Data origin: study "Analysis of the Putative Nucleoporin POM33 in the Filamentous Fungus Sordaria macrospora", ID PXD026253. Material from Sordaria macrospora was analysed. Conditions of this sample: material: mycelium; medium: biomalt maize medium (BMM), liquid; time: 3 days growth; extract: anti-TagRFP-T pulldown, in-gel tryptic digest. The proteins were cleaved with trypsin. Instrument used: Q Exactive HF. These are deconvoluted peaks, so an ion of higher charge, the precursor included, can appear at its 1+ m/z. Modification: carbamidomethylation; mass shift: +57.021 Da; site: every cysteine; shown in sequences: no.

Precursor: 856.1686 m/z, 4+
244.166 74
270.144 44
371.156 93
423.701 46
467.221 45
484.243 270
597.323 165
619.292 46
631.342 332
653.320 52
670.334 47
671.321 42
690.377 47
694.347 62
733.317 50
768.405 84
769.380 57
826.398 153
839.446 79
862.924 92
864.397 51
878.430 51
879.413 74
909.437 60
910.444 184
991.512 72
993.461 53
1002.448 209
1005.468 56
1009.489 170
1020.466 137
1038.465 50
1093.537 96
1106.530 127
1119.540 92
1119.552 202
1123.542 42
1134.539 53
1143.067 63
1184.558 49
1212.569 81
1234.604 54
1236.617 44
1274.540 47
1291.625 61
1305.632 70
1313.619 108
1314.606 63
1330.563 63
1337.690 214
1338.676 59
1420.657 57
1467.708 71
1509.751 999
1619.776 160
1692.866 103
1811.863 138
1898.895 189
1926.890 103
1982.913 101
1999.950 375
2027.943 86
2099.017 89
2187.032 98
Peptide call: [+27.9949]-QSSGLYSLSSVVSVTSSSQPVTCNVAHPATNTK (outside chance, 25%)
Precursor neutral mass: 3420.645 Da
Assigned peaks: 270.144 [int PAT] | 631.342 [y(6)] | 671.321 [int PVTCNV] | 733.317 [b(7)-H2O] | 768.405 [y(7)] | 839.446 [y(8)] | 862.924 [y(16)^2] | 864.397 [b(8)] | 1020.466 [b(10)-H2O] | 1038.465 [b(10)] | 1093.537 [y(21)^2] | 1119.540 [b(11)-H2O] | 1134.539 [y(22)-NH3^2] | 1143.067 [y(22)^2] | 1212.569 [y(11)] | 1236.617 [b(12)] | 1305.632 [b(13)-H2O] | 1313.619 [y(12)] | 1509.751 [y(14)] | 1619.776 [y(15)-H2O] | 1811.863 [y(17)] | 1898.895 [y(18)] | 1982.913 [y(19)-NH3] | 1999.950 [y(19)] | 2099.017 [y(20)]